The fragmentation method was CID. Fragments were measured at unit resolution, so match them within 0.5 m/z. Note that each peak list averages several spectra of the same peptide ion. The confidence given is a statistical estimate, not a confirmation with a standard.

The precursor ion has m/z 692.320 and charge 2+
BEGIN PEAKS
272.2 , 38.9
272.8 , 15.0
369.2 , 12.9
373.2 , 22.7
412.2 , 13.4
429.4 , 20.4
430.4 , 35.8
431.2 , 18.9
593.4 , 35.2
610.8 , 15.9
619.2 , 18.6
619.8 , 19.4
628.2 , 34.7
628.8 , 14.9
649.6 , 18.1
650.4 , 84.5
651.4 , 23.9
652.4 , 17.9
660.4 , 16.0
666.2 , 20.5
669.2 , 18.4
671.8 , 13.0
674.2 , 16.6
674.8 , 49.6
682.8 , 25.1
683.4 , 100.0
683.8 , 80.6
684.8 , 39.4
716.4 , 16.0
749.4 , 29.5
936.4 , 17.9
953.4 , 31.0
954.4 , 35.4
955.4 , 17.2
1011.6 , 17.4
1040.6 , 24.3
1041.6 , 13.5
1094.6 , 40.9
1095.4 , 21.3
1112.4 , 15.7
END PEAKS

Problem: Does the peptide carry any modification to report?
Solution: Yes, this peptide carries oxidation on M7.

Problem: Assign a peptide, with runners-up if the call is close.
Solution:
- GASQSGM[Oxidation]VGYGTPR | 99%

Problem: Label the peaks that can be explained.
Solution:
272.2: y2
373.2: y3
412.2: y4-H2O
430.4: y4
431.2: b5
593.4: y5
628.2: y12^2
650.4: y6
651.4: y6 M+1
683.4: parent-H2O^2
716.4: b8-H2O
749.4: y7
936.4: b10-H2O or y9-NH3
953.4: y9
954.4: b10
955.4: b10 M+1
1040.6: y10
1041.6: y10 M+1
1112.4: b12

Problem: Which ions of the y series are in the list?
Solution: y2, y3, y4, y5, y6, y7, y9, y10 and y12.

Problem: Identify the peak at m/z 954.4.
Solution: Identity of m/z 954.4: b10 - the first 10 residues (GASQSGMVGY), charge 1+.

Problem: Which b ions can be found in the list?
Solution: b5, b10 and b12.